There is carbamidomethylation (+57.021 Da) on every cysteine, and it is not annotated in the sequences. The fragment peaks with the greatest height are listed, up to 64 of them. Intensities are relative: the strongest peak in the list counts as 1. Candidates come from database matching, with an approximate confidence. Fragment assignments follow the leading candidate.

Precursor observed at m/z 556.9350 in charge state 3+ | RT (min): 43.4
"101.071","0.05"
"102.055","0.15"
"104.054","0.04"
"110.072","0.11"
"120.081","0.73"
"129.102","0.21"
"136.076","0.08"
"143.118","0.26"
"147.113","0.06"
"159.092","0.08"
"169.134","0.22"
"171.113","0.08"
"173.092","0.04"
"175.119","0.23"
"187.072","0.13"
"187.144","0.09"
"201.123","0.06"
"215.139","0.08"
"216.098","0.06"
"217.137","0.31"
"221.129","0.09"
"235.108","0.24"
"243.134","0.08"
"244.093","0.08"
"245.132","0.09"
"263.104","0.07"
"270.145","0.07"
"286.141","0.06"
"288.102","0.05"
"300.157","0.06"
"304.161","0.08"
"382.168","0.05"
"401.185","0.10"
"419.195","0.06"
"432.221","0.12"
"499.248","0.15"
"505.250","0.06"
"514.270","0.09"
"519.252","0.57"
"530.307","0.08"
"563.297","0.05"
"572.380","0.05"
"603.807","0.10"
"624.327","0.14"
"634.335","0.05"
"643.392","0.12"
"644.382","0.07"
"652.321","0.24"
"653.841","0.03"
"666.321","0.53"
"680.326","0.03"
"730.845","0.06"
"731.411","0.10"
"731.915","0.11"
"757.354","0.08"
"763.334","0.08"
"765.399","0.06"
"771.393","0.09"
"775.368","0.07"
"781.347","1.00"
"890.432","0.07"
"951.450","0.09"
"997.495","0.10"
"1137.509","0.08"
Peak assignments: y1 175.119 | y2 304.161 | y3 432.221 | y4 519.252 | y5 666.321 | y6 781.347 | y8 951.450 | y10 1137.509 | b2 245.132 | b4 419.195 | b8 775.368 | y6-H2O 763.334 | y6-H2O++ 382.168 | b4-H2O 401.185 | b5-H2O 514.270 | b8-H2O 757.354 | a2 217.137 | int IG-CO 143.118 | int IG 171.113 | int GE 187.072 | int SI 201.123 | int SQ 216.098 | int FS 235.108 | int GEG 244.093 | int DF 263.104 | int GID 286.141 | int IGE 300.157 | immonium Q 101.071 | immonium E 102.055 | immonium M 104.054 | immonium F 120.081
Candidate: IMSSIGEGIDFSQER (99%)
PTMs: none | Molecular formula: C70H113N19O26S | Mass error: +0.4 ppm | From protein: Ankyrin repeat and SAM domain-containing protein 1A (ANKS1A, Q92625) | Protein positions: 674-688 | Order not fixed by the main ion series: I1-M2, G6-E7
Likely also present: SRGFGFITFTNPEHASVAMR, 4+, precursor 557.03. Ions: b5 505.250 | y5 563.297 | y6 634.335 | b6 652.321 | b7 765.399 | y7 771.393

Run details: Organism: Homo sapiens. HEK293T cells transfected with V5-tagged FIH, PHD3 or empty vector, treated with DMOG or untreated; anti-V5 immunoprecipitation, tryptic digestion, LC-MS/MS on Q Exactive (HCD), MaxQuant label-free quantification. Recorded for this sample: strain: HEK293T; medium: DMEM with 10% fetal calf serum and 2 mM glutamine; method: Q Exactive, HCD, label-free. Proteolysis was carried out with trypsin. These are HCD spectra.